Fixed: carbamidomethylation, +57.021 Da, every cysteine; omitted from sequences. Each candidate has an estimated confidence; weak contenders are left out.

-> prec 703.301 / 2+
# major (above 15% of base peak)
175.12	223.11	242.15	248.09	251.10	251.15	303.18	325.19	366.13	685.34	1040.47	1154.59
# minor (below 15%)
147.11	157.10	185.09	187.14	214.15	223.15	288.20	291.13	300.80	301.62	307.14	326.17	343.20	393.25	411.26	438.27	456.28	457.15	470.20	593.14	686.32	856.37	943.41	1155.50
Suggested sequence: SYDPSTGEVYCK (99%)
Mods: only the fixed ones; Explained intensity: 46%; Bond coverage: 6 of 11; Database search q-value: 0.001; Neutral mass: 1404.587 Da; Residues the ladder does not order: S1-Y2, S5-V9
Marked peaks: y1 at 147.11; internal PS-CO at 157.10; internal PS at 185.09; a2 at 223.11; b2 at 251.10; y2 at 307.14; b3 at 366.13; y3 at 470.20; y8 at 943.41; y9 at 1040.47; y10 at 1155.50

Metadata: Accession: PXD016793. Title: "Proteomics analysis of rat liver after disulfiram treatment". Organism(s): Rattus norvegicus. Recorded for this sample: strain: Sprague-Dawley; material: liver; treatment: none (standard diet alone); dose: 0 mg/kg body weight; medium: standard diet; time: 12 weeks. For digestion, trypsin was used. The measurements used Q Exactive as the mass spectrometer and HCD for fragmentation.